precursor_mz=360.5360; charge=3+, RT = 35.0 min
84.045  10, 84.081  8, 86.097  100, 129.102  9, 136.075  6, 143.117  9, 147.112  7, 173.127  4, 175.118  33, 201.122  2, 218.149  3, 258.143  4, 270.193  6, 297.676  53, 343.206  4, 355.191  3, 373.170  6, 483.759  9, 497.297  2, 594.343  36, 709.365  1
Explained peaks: 175.118 is y1, 497.297 is y4, 594.343 is y5, 297.676 is y5 2+, 709.365 is y6, 355.191 is y6 2+, 483.759 is y9 2+, 201.122 is b2, 258.143 is b3, 173.127 is a2, 373.170 is int(SGID), 84.081 is imm(K-NH3), 86.097 is imm(L/I)
Matches:
* ISGIDPGHKR (confidence 0.99)
PTMs: none | Elemental formula: C46H78N16O14 | Explained intensity: 83% | Bond coverage: 7 of 9 | Protein: Rubredoxin-NAD(+) reductase (alkT, Q88C69) | Location: 81-90

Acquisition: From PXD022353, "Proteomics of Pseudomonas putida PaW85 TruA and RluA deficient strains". Sample source (organism): Pseudomonas putida KT2440. Conditions of this sample: strain: PaW85 (KT2440 isogenic); material: whole cells; genotype: wild type; medium: M9 glucose + casamino acids; time: mid-log phase. Peptides were generated by digestion with trypsin. The instrument in this experiment was LTQ Orbitrap XL.